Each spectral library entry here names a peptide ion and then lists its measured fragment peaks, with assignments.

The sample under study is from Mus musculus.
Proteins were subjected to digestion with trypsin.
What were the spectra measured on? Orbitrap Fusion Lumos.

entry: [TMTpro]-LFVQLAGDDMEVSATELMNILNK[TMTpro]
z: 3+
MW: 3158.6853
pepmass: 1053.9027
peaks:
- 110.071:6
- 120.080:21 (imm. F)
- 136.075:15
- 138.055:13
- 155.081:6
- 175.119:12
- 181.588:9
- 204.086:8
- 228.134:7 (VQ internal)
- 230.170:20
- 242.113:7
- 258.108:8
- 296.124:7
- 305.214:26 (tag ion)
- 314.134:7
- 342.129:6
- 359.119:12 (AGDD internal)
- 388.287:19
- 390.304:8 (a1)
- 418.298:29 (b1)
- 451.319:83 (y1)
- 472.202:6
- 548.372:9
- 564.403:6
- 565.364:69 (b2)
- 598.389:8
- 664.435:46 (b3)
- 678.446:48 (y3)
- 752.425:23
- 791.529:7 (y4)
- 792.493:90 (b4)
- 905.576:100 (b5)
- 976.613:48 (b6)
- 1033.636:6 (b7)
- 1036.612:11 (y6)
- 1065.550:6
- 1148.665:11 (b8)
- 1263.688:24 (b9)
- 1523.769:23 (b11)
- 1563.792:6
END
Confidence: very high

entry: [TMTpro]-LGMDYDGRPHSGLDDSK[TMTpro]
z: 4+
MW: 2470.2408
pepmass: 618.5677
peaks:
- 110.071:9 (imm. H)
- 136.075:21 (imm. Y)
- 175.119:10
- 230.170:16
- 292.103:8
- 305.214:17 (tag ion)
- 323.224:10
- 363.177:12
- 376.251:5
- 388.287:7
- 391.172:18
- 406.261:5
- 418.298:12 (b1)
- 434.256:45
- 440.282:6
- 451.319:40 (y1)
- 475.319:27 (b2)
- 477.298:14
- 505.293:100
- 538.351:19 (y2)
- 550.388:6
- 590.382:24
- 606.359:8 (b3)
- 653.378:11 (y3)
- 721.386:27 (b4)
- 746.367:11
- 746.508:15
- 768.404:12 (y4)
- 877.388:6
- 935.430:6
- 999.474:7 (b6)
- 1008.427:5
- 1212.598:8 (b8)
- 1309.652:5 (b9)
- 1418.714:7 (a10)
- 1446.709:8 (b10)
- 1590.763:9 (b12)
- 1695.950:6
- 1697.824:19
- 1853.950:6
END
Confidence: very high

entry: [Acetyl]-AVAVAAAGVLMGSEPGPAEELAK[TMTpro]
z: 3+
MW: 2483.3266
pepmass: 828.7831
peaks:
- 120.080:32
- 136.075:22
- 175.119:17
- 213.123:35 (b2)
- 230.170:23
- 284.160:90 (b3)
- 298.140:18 (PAE internal)
- 305.214:24 (tag ion)
- 323.171:11 (PGPA internal)
- 383.228:81 (b4)
- 388.288:18
- 406.208:13
- 411.187:14
- 418.298:21
- 451.319:100 (y1)
- 452.213:14 (PGPAE internal)
- 454.265:93 (b5)
- 522.356:81 (y2)
- 525.302:72 (b6)
- 563.299:17
- 581.255:14 (PGPAEE internal)
- 596.339:39 (b7)
- 635.440:38 (y3)
- 644.371:11
- 653.360:44 (b8)
- 676.382:22
- 752.428:25 (b9)
- 764.483:27 (y4)
- 791.438:29
- 826.424:11
- 893.523:19 (y5)
- 906.467:10
- 948.522:11
- 1007.513:20
- 1078.549:16
- 1215.688:89 (y9)
- 1322.778:14
- 1600.867:74
- 1713.952:24
- 1861.019:15
END
Confidence: very high